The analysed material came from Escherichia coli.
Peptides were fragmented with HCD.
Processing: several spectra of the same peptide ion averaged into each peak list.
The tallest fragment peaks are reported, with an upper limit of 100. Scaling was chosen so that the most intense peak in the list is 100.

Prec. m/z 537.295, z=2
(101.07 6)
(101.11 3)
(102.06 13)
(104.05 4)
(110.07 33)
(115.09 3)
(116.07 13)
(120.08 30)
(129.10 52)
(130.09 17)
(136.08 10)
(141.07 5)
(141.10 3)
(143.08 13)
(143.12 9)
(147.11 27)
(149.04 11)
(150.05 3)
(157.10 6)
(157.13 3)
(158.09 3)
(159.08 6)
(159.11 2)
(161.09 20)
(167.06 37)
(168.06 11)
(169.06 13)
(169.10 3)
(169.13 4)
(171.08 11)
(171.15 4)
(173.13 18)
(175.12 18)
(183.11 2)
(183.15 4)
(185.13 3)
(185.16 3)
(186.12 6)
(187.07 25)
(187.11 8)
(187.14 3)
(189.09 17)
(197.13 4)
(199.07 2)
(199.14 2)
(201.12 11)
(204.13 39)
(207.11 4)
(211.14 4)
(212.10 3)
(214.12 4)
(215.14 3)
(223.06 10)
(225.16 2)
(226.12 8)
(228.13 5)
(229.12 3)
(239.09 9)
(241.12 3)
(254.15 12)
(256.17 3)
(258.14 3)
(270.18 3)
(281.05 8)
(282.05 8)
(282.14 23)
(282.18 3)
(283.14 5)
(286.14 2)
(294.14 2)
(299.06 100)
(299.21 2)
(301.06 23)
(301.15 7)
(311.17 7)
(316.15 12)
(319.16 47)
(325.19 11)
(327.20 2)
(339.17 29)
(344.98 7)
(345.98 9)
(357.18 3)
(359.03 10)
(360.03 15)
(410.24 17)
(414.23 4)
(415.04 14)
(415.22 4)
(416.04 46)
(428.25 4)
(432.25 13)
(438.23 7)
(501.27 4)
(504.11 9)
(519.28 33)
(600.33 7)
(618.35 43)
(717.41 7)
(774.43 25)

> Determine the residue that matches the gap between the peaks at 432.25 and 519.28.
A residue mass of 87.03, that of serine (S), matches the observed gap of 87.03.

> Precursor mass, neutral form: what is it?
In daltons, 1072.575, from (m/z − 1.00728) × 2.

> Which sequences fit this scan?
EGLGVVSLN(deam)GK [99%]

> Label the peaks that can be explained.
* 101.11 = immonium K
* 102.06 = a1
* 129.10 = y1-H2O
* 130.09 = y1-NH3
* 147.11 = y1
* 159.08 = a2
* 169.06 = b2-H2O
* 186.12 = y2-H2O
* 187.07 = b2
* 187.11 = y2-NH3
* 204.13 = y2
* 228.13 = internal GLG
* 256.17 = internal GVV
* 270.18 = internal LGV
* 282.14 = b3-H2O
* 286.14 = internal LN(deam)G
* 301.15 = y3-H2O
* 316.15 = internal SLN(deam)
* 319.16 = y3
* 327.20 = internal GLGV
* 339.17 = b4-H2O
* 357.18 = b4
* 414.23 = y4-H2O
* 415.22 = y4-NH3
* 432.25 = y4
* 438.23 = b5-H2O
* 501.27 = y5-H2O
* 519.28 = y5
* 600.33 = y6-H2O
* 618.35 = y6
* 717.41 = y7
* 774.43 = y8

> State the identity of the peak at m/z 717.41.
m/z 717.41 is identified as y7, representing the last 7 residues (VVSLNGK), charge 1+.